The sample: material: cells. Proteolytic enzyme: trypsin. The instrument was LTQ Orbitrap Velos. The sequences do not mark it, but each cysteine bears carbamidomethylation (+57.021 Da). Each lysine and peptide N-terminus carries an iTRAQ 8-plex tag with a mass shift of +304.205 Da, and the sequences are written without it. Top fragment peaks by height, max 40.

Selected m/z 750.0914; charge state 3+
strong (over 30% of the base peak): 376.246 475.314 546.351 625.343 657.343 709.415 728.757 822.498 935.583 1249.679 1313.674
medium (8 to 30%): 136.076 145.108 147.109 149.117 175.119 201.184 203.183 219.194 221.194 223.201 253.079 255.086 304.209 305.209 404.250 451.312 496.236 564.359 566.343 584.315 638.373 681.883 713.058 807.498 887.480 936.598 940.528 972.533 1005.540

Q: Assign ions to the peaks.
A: 136.076: immonium Y; 175.119: y1; 304.209: y2^2+; 305.209: intact tag; 376.246: b1; 404.250: y4^2+; 475.314: b2; 546.351: b3; 625.343: y8-CH4SO^2+; 657.343: y8^2+; 709.415: b4; 728.757: precursor-CH4SO^3+; 807.498: y4; 822.498: b5; 887.480: y12^2+; 935.583: b6; 1249.679: y8-CH4SO; 1313.674: y8

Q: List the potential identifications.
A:
- AVAYLLPFM(+15.99)DAEKR (confident, 99%)

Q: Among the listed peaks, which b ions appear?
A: b1, b2, b3, b4, b5 and b6.

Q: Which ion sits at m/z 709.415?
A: m/z 709.415: b4, the first 4 residues (AVAY), charge 1+.

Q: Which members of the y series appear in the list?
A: y1, y2, y4, y8 and y12.

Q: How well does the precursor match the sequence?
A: A theoretical m/z of 750.0922 puts the error at -1.0 ppm.